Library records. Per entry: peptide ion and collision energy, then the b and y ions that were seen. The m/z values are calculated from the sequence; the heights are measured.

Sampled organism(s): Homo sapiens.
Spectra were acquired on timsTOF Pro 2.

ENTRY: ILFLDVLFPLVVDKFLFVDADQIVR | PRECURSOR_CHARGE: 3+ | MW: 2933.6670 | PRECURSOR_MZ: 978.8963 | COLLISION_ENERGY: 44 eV
m/z  norm. int.  ion
227.1754  1559  b2
274.1874  4025  y2
374.2438  7919  b3
487.3279  5712  b4
515.3300  5971  y4
588.3246  5454  y10++
602.3548  8310  b5
630.3569  1428  y5
701.3940  8051  y6
701.4232  9999  b6
725.9062  3117  y12++
814.5073  1299  b7
816.4210  5844  y7
832.9540  6362  y14++
915.4894  4934  y8
987.5566  1559  y17++
1061.0908  6493  y18++
1062.5579  4545  y9
1117.6328  5712  y19++
1117.6475  6235  b19++
1167.1670  8310  y20++
1175.6418  1428  y10
1224.6805  3376  y21++
1281.2225  4025  y22++
1322.7103  1688  y11
1354.7567  3896  y23++
1450.8053  1299  y12

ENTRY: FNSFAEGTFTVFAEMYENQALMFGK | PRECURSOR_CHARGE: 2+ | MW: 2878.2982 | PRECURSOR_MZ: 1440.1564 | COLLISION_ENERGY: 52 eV
m/z  norm. int.  ion
351.2027  9999  y3
482.2432  3000  y4
595.3272  1250  y5
753.3203  3249  b7
794.4229  3000  y7
854.3679  7875  b8
908.4658  1374  y8
1001.4363  2624  b9
1201.5524  2876  b11
1348.6208  4499  b12
1548.7006  1374  b14

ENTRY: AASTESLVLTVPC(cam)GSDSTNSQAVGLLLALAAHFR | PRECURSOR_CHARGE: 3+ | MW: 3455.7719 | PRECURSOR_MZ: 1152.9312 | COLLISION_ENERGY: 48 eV
m/z  norm. int.  ion
322.1874  2084  y2
460.2038  4687  b5
530.2834  1146  y4
591.3613  2396  y11++
601.3205  6147  y5
759.3883  4062  b8
872.4724  1146  b9
1072.5885  2500  b11
1169.6412  1042  b12
1193.1027  9999  y23++
1242.6368  3542  y24++
1280.7838  2187  y12
1293.1606  4062  y25++
1349.7026  1146  y26++
1399.2369  1042  y27++

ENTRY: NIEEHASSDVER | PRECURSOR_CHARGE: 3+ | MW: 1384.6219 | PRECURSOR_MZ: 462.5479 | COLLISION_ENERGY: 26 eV
m/z  norm. int.  ion
304.1616  1571  y2
403.2299  3571  y3
450.7121  9999  y8++
518.2569  7001  y4
579.7547  5571  y10++
605.2889  5571  y5
692.3210  6284  y6
763.3581  7001  y7

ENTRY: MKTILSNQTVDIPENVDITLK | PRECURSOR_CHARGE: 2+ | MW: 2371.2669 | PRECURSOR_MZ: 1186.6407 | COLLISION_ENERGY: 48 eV
m/z  norm. int.  ion
361.2445  4521  y3
587.3585  5341  b5
589.3555  3152  y5
916.4921  4384  b8
1017.5397  2876  b9
1028.5623  9999  y9
1141.6464  1369  y10
1231.6351  3835  b11
1256.6732  5205  y11
1344.7191  1644  b12

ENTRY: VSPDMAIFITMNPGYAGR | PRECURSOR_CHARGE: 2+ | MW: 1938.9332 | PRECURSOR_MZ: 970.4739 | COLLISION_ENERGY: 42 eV
m/z  norm. int.  ion
187.1077  1129  b2
303.1775  1398  y3
399.1874  2580  b4
466.2408  1451  y4
523.2623  1505  y5
530.2279  1183  b5
601.2650  7797  b6
620.3151  4731  y6
714.3491  3764  b7
734.3580  5590  y7
861.4175  1398  b8
865.3985  1290  y8
966.4462  9999  y9
974.5016  1666  b9
1075.5492  1344  b10
1079.5303  1451  y10
1206.5897  591  b11
1226.5986  1882  y11
1320.6327  538  b12
1339.6827  2956  y12
1410.7198  645  y13
1541.7604  1236  y14

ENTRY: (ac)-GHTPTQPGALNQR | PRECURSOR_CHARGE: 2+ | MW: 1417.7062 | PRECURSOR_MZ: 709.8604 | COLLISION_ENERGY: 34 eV
m/z  norm. int.  ion
303.1775  9999  y2
530.3045  3899  y4
664.3049  8983  b6
755.4159  7455  y7
984.5221  8305  y9
1002.5003  6777  b10
1081.5748  3899  y10
1182.6226  8476  y11

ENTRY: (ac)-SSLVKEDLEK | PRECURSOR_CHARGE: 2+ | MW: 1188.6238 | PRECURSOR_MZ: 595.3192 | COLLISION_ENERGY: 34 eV
m/z  norm. int.  ion
330.1660  7255  b3
429.2344  7255  b4
557.3293  1936  b5
633.3090  3386  y5
686.3719  3386  b6
761.4039  7743  y6
801.3989  3547  b7
860.4724  3708  y7
1043.5255  9999  b9

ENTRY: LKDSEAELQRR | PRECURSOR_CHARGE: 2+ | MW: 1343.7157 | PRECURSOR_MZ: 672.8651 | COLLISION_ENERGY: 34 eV
m/z  norm. int.  ion
572.3627  2325  y4
573.2878  2558  b5
644.3250  9999  b6
701.4053  2558  y5
772.4424  7904  y6
1103.5439  2558  y9
1170.6113  4882  b10

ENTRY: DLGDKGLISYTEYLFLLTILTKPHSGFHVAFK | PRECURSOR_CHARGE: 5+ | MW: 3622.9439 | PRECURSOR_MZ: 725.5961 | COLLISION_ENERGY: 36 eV
m/z  norm. int.  ion
294.1812  4951  y2
365.2183  5644  y3
401.1667  2178  b4
464.2867  1387  y4
515.2669  4355  y9++
529.2617  3664  b5
563.7933  2773  y10++
586.2831  3464  b6
627.8408  2376  y11++
678.3646  3664  y12++
699.3672  3862  b7
734.9066  9999  y13++
791.4487  3169  y14++
805.4355  3862  y7
812.4512  990  b8
841.9725  4753  y15++
892.4676  1089  y8
898.5145  5742  y16++
899.4833  1089  b9
955.0565  1089  y17++
1028.5907  2573  y18++
1085.1328  990  y19++
1126.5792  3762  y10
1163.5942  990  b11
1254.6742  1089  y11
1292.6368  3464  b12
1355.7219  4060  y12
1406.7573  1188  y24++

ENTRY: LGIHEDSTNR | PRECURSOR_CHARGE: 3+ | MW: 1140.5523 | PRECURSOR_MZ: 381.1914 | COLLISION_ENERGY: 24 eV
m/z  norm. int.  ion
289.1619  784  y2
390.2096  1438  y3
421.2558  719  b4
429.6887  6469  y7++
477.2416  5488  y4
514.7414  3005  y9++
592.2686  5815  y5
721.3111  9999  y6
858.3701  1765  y7

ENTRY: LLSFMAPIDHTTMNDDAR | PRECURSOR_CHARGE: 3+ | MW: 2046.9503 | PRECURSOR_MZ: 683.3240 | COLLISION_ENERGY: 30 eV
m/z  norm. int.  ion
227.1754  2016  b2
314.2074  3781  b3
361.1830  5629  y3
461.2758  2269  b4
476.2100  7309  y4
588.2409  4118  y10++
590.2529  8905  y5
693.3093  5463  y12++
728.8279  6640  y13++
729.8596  4033  b13++
794.3481  9999  y14++
822.3411  5712  y7
867.8823  2436  y15++
911.3984  6640  y16++
923.3887  924  y8
967.9404  2522  y17++
1060.4476  924  y9
1175.4746  2016  y10
1288.5586  5209  y11
1456.6486  1008  y13

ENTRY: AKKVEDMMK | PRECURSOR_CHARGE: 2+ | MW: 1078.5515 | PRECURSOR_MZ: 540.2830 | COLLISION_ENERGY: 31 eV
m/z  norm. int.  ion
427.3027  9999  b4
524.2207  1786  y4
653.2633  1786  y5
752.3317  7856  y6
880.4267  6606  y7